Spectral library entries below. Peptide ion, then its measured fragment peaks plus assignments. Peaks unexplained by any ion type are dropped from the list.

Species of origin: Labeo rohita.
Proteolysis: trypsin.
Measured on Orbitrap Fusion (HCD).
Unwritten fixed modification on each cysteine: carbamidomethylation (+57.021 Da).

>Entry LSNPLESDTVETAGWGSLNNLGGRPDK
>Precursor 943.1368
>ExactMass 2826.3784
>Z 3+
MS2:
(129.10 m/z, 5700) y1-H2O+
(147.11 m/z, 3905) y1+
(201.12 m/z, 2810) b2+
(297.15 m/z, 2848) b3-H2O+
(340.19 m/z, 3236) PLE internal
(629.34 m/z, 3960) y6+
(838.41 m/z, 4619) y24+++
(838.74 m/z, 8007) y24+++ 13C
(970.50 m/z, 3093) y9+
(986.49 m/z, 2641) y19++
(987.00 m/z, 4227) y19++ 13C
(1044.00 m/z, 2921) y20++
(1087.52 m/z, 10000) y21++
(1143.03 m/z, 3024) y22-H2O++
(1152.04 m/z, 7875) y22++
(1208.60 m/z, 3161) y23++
(1227.63 m/z, 5824) y12+
(1257.11 m/z, 9941) y24++
(1470.74 m/z, 3328) y14+
Probability: 0.99

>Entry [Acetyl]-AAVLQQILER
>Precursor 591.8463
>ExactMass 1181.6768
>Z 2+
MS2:
(143.12 m/z, 713) AV-CO internal
(171.11 m/z, 341) AV internal
(175.12 m/z, 1812) y1+
(185.09 m/z, 4016) b2+
(242.15 m/z, 1127) LQ internal
(256.16 m/z, 2705) a3+
(284.16 m/z, 6733) b3+
(284.19 m/z, 451) AVL internal
(304.16 m/z, 1539) y2+
(341.21 m/z, 324) VLQ internal
(370.21 m/z, 635) LQQ internal
(384.72 m/z, 437) y6-H2O++
(397.24 m/z, 1466) b4+
(417.24 m/z, 1783) y3+
(450.27 m/z, 356) y7++
(530.33 m/z, 1953) y4+
(653.36 m/z, 554) b6+
(658.38 m/z, 4360) y5+
(768.43 m/z, 342) y6-H2O+
(769.41 m/z, 1385) y6-NH3+
(786.44 m/z, 6880) y6+
(882.49 m/z, 722) y7-NH3+
(899.52 m/z, 10000) y7+
(998.59 m/z, 921) y8+
(1069.63 m/z, 359) y9+
Probability: 0.99

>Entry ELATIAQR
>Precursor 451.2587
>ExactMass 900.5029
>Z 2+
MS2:
(102.05 m/z, 583) a1+
(145.10 m/z, 1044) AT-CO internal
(155.08 m/z, 900) AT-H2O internal
(173.09 m/z, 1188) AT internal
(175.12 m/z, 2756) y1+
(185.13 m/z, 309) LA internal
(200.10 m/z, 467) AQ internal
(215.14 m/z, 8862) a2+
(225.12 m/z, 1392) b2-H2O+
(243.13 m/z, 1824) b2+
(286.15 m/z, 774) y2-NH3+
(296.16 m/z, 803) b3-H2O+
(303.18 m/z, 1192) y2+
(321.19 m/z, 645) y6-H2O++
(357.19 m/z, 1104) y3-NH3+
(374.21 m/z, 8760) y3+
(397.21 m/z, 1392) b4-H2O+
(470.27 m/z, 311) y4-NH3+
(487.30 m/z, 6040) y4+
(570.33 m/z, 311) y5-H2O+
(588.34 m/z, 6909) y5+
(641.37 m/z, 1030) y6-H2O+
(659.38 m/z, 10000) y6+
(772.46 m/z, 382) y7+
Probability: 0.99

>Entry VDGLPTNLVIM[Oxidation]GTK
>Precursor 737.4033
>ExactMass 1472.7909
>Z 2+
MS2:
(129.10 m/z, 1013) y1-H2O+
(147.11 m/z, 898) y1+
(187.11 m/z, 1989) a2+
(215.10 m/z, 2605) b2+
(272.12 m/z, 10000) b3+
(313.15 m/z, 767) PTN internal
(426.23 m/z, 699) LPTN internal
(452.21 m/z, 697) y4+
(525.30 m/z, 693) PTNLV internal
(545.30 m/z, 4250) y10++
(565.30 m/z, 1610) y5+
(664.36 m/z, 976) y6+
(891.48 m/z, 1372) y8+
(992.53 m/z, 992) y9+
(1025.59 m/z, 3838) y10-CH4SO+
(1089.58 m/z, 9341) y10+
Probability: 0.99

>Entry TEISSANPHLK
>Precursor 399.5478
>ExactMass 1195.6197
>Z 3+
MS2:
(102.05 m/z, 1625) imm E
(110.07 m/z, 10000) imm H
(129.10 m/z, 4922) y1-H2O+
(130.09 m/z, 1729) y1-NH3+
(147.11 m/z, 2781) y1+
(173.13 m/z, 1329) IS-CO internal
(201.12 m/z, 1248) IS internal
(203.10 m/z, 7886) a2+
(231.10 m/z, 5132) b2+
(235.12 m/z, 3733) PH internal
(251.15 m/z, 1860) HL internal
(260.20 m/z, 1017) y2+
(397.25 m/z, 1857) y3+
(494.31 m/z, 4805) y4+
(679.38 m/z, 1135) y6+
(766.42 m/z, 1600) y7+
(853.45 m/z, 2786) y8+
Probability: 0.99

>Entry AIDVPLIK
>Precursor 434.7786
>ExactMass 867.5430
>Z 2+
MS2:
(129.10 m/z, 1633) y1-H2O+
(130.09 m/z, 519) y1-NH3+
(147.11 m/z, 1384) y1+
(157.13 m/z, 10000) a2+
(183.15 m/z, 958) PL-CO internal
(185.13 m/z, 1089) b2+
(187.11 m/z, 594) DV-CO internal
(201.12 m/z, 331) ID-CO internal
(211.14 m/z, 2578) PL internal
(215.10 m/z, 364) DV internal
(229.12 m/z, 267) ID internal
(260.20 m/z, 1554) y2+
(300.15 m/z, 812) b3+
(310.21 m/z, 300) VPL internal
(312.15 m/z, 1353) DVP internal
(324.23 m/z, 1102) PLI internal
(373.28 m/z, 390) y3+
(425.24 m/z, 1317) IDVP internal
(470.33 m/z, 5239) y4+
(569.40 m/z, 1007) y5+
(684.43 m/z, 3845) y6+
(797.51 m/z, 291) y7+
Probability: 0.99